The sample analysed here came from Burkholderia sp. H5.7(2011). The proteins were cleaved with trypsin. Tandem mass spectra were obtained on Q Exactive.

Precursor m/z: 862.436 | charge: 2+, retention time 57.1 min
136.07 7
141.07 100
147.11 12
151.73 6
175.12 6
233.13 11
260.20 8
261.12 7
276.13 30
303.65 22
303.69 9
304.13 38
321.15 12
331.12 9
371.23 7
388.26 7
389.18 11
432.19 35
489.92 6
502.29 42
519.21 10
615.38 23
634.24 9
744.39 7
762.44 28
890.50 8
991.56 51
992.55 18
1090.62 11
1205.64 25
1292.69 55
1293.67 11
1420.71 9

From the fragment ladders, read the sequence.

Given a precursor m/z of 862.436 and a charge of 2+, the neutral mass equals 1722.857 Da.

y ladder from the C-terminus, baseline water + proton = 19.018:
y1 147.11: +128.09 = K
y2 260.20: +113.09 = L/I
y3 388.26: +128.06 = Q
y4 502.29: +114.03 = N
y5 615.38: +113.09 = L/I
y6 762.44: +147.06 = F
y7 890.50: +128.06 = Q
y8 991.56: +101.06 = T
y9 1090.62: +99.06 = V
y10 1205.64: +115.02 = D
y11 1292.69: +87.05 = S
The whole peptide (MH+) lies 431.17 above the last y ion, matching an unresolved gap

b ions, from the N-terminus, starting at a proton (1.007):
b1 141.07: +140.06 = P with the terminal +43.01
b2 304.13: +163.06 = Y
b3 432.19: +128.06 = Q
b4 519.21: +87.02 = S
b5 634.24: +115.03 = D

It matches [Carbamyl]-PYQSDVTQFLNQLK, which is 1722.858 Da by calculation. These steps cannot tell L from I.

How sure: good
Assigned peaks: 141.07 = b1, 1292.69 = y11, 991.56 = y8, 502.29 = y4, 304.13 = b2, 432.19 = b3, 276.13 = a2, 762.44 = y6, 1205.64 = y10, 615.38 = y5, 147.11 = y1, 1090.62 = y9, 519.21 = b4, 634.24 = b5, 1420.71 = y12, 331.12 = internal QSD, 260.20 = y2, 890.50 = y7, 388.26 = y3, 371.23 = y3-NH3, 136.07 = imm. Y